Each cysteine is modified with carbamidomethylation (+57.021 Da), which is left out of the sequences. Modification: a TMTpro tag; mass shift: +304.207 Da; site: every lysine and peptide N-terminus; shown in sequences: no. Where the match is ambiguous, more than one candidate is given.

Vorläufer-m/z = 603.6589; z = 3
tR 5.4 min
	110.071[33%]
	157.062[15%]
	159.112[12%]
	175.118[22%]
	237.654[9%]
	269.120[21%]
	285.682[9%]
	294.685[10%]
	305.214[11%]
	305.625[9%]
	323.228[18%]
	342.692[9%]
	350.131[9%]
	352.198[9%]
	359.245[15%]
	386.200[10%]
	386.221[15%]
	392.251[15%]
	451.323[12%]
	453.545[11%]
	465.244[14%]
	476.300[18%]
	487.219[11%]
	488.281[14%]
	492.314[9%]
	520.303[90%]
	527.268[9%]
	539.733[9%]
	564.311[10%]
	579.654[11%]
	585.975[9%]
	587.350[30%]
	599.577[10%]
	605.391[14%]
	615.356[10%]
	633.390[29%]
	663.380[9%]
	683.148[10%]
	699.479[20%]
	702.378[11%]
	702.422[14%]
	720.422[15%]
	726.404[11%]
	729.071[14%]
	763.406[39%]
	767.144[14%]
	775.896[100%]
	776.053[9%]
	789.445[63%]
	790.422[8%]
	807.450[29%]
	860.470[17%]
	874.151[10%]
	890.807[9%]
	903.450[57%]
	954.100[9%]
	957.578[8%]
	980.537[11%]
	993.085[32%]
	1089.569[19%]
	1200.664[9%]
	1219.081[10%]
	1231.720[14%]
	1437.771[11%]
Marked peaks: 175.118 = y1 +R, 359.245 = y3 +AL, 488.281 = y4 +E, 587.350 = y5 +V, 702.378 = y6 +D, 903.450 = y8 +NS, 1089.569 = y10 +SV, 392.251 = b1 +S, 520.303 = b2 +Q, 633.390 = b3 +I, 720.422 = b4 +S, 807.450 = b5 +S, 342.692 = y6-H2O^2+, 386.200 = y7-H2O^2+, 702.422 = b4-H2O, 789.445 = b5-H2O, 790.422 = b5-NH3, 492.314 = a2, 605.391 = a3, 305.214 = cleaved tag
Rank 1: SQISSVNSDVEALR
Probability: 99%
Mods: only the fixed ones
Molecular formula: C69[13C]7H130N20[15N]2O28
Calculated monoisotopic mass: 1807.9600 Da
Mass error: -2.9 ppm
Bonds covered: 11 of 13
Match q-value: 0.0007

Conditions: Source species: Homo sapiens. Sample conditions: run type: fraction series; material: spinal cord tissue; extract: high-pH reversed-phase peptide fraction; fraction: 54. Digestion enzyme: trypsin. Mass spectrometer Orbitrap Astral, fragmentation HCD.